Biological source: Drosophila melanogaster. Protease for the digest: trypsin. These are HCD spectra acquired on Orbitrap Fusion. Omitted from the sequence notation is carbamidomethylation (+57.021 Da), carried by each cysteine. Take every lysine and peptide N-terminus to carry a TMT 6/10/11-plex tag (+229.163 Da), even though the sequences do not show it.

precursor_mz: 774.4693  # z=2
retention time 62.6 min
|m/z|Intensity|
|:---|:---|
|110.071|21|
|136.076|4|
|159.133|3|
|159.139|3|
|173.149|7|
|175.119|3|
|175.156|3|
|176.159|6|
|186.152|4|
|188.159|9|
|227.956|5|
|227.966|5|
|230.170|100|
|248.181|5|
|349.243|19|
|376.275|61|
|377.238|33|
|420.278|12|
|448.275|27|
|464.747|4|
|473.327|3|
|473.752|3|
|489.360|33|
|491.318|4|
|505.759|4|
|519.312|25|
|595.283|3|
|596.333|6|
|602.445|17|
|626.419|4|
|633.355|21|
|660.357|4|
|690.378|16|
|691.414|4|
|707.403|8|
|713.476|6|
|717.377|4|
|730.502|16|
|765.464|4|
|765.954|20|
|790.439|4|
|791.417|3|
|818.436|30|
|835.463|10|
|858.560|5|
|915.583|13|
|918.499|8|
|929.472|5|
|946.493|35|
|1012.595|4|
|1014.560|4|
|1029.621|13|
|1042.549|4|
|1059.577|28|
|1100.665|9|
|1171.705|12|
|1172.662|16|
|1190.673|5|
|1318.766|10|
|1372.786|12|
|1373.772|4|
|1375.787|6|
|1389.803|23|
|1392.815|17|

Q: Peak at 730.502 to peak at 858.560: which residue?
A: The residue matching the gap of 128.058 is glutamine (Q), residue mass 128.059.

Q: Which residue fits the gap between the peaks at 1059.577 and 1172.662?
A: The gap amounts to 113.085; the matching residue is leucine or isoleucine (L/I) at residue mass 113.084.

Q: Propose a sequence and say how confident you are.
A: FAANGQQLIK
Confidence in the match: confident
Alternatives: nothing close

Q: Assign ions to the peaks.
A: 230.170 = tag ion | 349.243 = a1 | 376.275 = y1 | 377.238 = b1 | 420.278 = a2 | 448.275 = b2 | 489.360 = y2 | 491.318 = a3 | 519.312 = b3 | 602.445 = y3 | 633.355 = b4 | 690.378 = b5 | 713.476 = y4-NH3 | 730.502 = y4 | 765.464 = p-H2O++ | 765.954 = p-NH3++ | 790.439 = a6 | 818.436 = b6 | 858.560 = y5 | 915.583 = y6 | 918.499 = a7 | 929.472 = b7-NH3 | 946.493 = b7 | 1012.595 = y7-NH3 | 1029.621 = y7 | 1042.549 = b8-NH3 | 1059.577 = b8 | 1100.665 = y8 | 1171.705 = y9 | 1172.662 = b9

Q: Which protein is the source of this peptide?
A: Karst, isoform E (kst, A8JNJ6), residues 3523 to 3532.

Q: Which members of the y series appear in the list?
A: y1, y2, y3, y4, y5, y6, y7, y8 and y9.